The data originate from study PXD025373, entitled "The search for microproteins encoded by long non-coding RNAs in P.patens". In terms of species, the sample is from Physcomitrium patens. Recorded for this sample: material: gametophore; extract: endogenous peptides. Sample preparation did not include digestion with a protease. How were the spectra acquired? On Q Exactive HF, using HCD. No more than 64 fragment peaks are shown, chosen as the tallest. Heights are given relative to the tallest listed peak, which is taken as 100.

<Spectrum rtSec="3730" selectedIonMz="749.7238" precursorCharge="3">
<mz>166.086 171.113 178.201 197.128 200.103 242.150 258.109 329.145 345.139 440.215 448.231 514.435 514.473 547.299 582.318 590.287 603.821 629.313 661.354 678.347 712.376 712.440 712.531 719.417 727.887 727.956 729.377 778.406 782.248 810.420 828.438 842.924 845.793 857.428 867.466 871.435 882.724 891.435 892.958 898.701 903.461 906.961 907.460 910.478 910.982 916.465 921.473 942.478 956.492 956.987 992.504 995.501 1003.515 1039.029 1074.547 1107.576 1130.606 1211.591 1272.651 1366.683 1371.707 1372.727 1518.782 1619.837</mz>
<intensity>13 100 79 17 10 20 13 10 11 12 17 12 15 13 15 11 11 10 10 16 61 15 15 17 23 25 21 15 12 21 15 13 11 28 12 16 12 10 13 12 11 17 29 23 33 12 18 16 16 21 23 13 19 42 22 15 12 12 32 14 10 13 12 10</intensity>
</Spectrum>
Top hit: VAAGESITFVNNKGFPHNVVF
Estimated confidence: 0.99
Runners-up: none in contention
Formula: C104H155N27O29
Theoretical neutral mass: 2246.1484 Da
Mass error: +0.5 ppm
Bond coverage: 12 of 20
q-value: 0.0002
Neutral mass: 2246.150 Da
Explained peaks: 166.086 (y1); 171.113 (b2); 200.103 (AAG internal); 242.150 (b3); 258.109 (AGE internal); 329.145 (AAGE internal); 345.139 (AGES internal); 448.231 (PHNV internal); 547.299 (PHNVV internal); 712.376 (y6); 729.377 (b8); 810.420 (y14++); 910.478 (y16++); 910.982 (y16++ iso1); 916.465 (y8); 942.478 (b18++); 1003.515 (y18++); 1039.029 (y19++); 1074.547 (y20++); 1272.651 (y11); 1371.707 (y12); 1518.782 (y13); 1619.837 (y14)